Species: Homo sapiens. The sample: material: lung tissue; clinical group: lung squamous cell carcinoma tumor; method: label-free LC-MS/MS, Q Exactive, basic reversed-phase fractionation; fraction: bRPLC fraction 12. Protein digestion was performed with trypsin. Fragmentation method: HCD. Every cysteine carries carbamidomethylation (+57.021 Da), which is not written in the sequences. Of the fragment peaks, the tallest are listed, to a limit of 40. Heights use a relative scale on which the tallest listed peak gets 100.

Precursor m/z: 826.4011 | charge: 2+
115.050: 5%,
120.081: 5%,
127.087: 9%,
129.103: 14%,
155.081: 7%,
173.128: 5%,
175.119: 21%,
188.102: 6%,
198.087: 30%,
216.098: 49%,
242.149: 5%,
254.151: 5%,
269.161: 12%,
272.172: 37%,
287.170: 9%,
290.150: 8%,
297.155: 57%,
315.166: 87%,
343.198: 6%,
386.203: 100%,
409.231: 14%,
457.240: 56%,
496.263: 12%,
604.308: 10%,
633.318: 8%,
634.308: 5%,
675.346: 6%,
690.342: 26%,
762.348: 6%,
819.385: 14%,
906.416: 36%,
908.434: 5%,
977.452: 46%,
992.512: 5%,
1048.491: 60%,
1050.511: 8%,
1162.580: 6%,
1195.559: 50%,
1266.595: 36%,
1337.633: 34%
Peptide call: [Carbamyl]-ATVAAFAASEGHSHPR
Assignment confidence: high
Calculated mass: 1650.7863 Da; Precursor error: +0.8 ppm; Intensity explained: 91%; Measured neutral mass: 1650.788 Da; Order not fixed by the main ion series: none
Peak labels: 175.119 y(1) +R, 272.172 y(2) +P, 409.231 y(3) +H, 496.263 y(4) +S, 633.318 y(5) +H, 690.342 y(6) +G, 819.385 y(7) +E, 906.416 y(8) +S, 977.452 y(9) +A, 1048.491 y(10) +A, 1195.559 y(11) +F, 1266.595 y(12) +A, 1337.633 y(13) +A, 115.050 b(1) +[Carbamyl]-A, 216.098 b(2) +T, 315.166 b(3) +V, 386.203 b(4) +A, 457.240 b(5) +A, 604.308 b(6) +F, 675.346 b(7) +A, 198.087 b(2)-18, 297.155 b(3)-18, 188.102 a(2), 287.170 a(3), 242.149 internal-VAA, 290.150 internal-AAF, 343.198 internal-TVAA, 120.081 Imm-F